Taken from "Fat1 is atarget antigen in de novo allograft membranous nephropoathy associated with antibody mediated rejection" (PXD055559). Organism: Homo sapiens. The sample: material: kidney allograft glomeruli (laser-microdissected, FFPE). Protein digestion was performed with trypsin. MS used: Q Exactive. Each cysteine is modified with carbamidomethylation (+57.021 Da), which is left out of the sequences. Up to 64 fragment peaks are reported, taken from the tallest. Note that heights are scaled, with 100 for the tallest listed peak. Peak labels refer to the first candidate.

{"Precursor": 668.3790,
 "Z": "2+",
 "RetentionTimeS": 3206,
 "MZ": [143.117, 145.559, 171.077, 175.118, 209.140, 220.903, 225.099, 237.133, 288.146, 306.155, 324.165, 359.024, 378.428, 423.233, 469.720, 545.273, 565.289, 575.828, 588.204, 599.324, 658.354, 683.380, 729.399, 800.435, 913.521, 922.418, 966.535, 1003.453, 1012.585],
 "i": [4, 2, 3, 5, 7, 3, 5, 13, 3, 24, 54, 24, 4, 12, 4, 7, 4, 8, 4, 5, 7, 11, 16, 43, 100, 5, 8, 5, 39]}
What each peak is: 175.12 is y1 +R, 545.27 is y5, 658.35 is y6 +L, 729.40 is y7 +A, 800.44 is y8 +A, 913.52 is y9 +L, 1012.59 is y10 +V, 324.17 is b3 +VSH, 423.23 is b4 +V, 306.16 is b3-H2O, 209.14 is int(HV-CO), 225.10 is int(SH), 237.13 is int(HV)
ID: VSHVLAALQAGNR
Confidence: 99%
Calculated monoisotopic mass: 1334.7419 Da
Mass error: +1.2 ppm
Intensity explained: 78%
Bond coverage: 7 of 12
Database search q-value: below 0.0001
From protein: Talin-1 (TLN1, Q9Y490)
Organism: Homo sapiens
Neutral mass: 1334.743 Da